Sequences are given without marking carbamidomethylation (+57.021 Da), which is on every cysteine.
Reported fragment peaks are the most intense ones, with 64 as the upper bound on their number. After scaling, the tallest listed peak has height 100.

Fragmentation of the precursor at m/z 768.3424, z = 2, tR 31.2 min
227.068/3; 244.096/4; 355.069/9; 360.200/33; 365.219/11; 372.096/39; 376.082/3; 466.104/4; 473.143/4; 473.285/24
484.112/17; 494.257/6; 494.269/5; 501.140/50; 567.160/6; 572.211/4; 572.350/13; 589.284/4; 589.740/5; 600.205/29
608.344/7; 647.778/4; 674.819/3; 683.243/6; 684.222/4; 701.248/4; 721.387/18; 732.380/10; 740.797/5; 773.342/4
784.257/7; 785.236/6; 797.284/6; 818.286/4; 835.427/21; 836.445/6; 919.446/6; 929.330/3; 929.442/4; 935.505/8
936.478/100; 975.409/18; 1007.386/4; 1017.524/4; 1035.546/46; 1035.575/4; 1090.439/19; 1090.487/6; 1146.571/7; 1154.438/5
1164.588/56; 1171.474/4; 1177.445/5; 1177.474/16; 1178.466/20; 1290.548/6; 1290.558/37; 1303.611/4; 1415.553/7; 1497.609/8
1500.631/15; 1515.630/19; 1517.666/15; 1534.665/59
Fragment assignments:
y8 936.478
y10 1164.588
b3 501.140
y9 1035.546
b2 372.096
b4 600.205
y7 835.427
y6 721.387
b3-17 484.112
y3 365.219
b2-17 355.069
y10-18 1146.571
b6-18 797.284
b5-18 683.243
y4 494.257
y8-17 919.446
b9-17 1154.438
b5-17 684.222
b9 1171.474
a4 572.211
y9-18 1017.524
b5 701.248
a3 473.143
b7 929.330
Sequences that fit:
#1 Y[Phospho]QEVTNNLEFAK - 99%
Calculated monoisotopic mass: 1534.6705 Da; Precursor error: -0.2 ppm; Cleavages seen: 8 of 11; Source protein: Caprin-1 (CAPRIN1, Q14444); Protein's organism: Homo sapiens

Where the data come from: Sampled organism(s): Homo sapiens. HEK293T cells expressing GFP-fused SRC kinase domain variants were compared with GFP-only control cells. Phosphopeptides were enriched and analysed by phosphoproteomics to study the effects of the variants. Recorded for this sample: strain: HEK293T; material: cell lysate; extract: TiO2 phosphopeptide enrichment. The digesting enzyme was trypsin.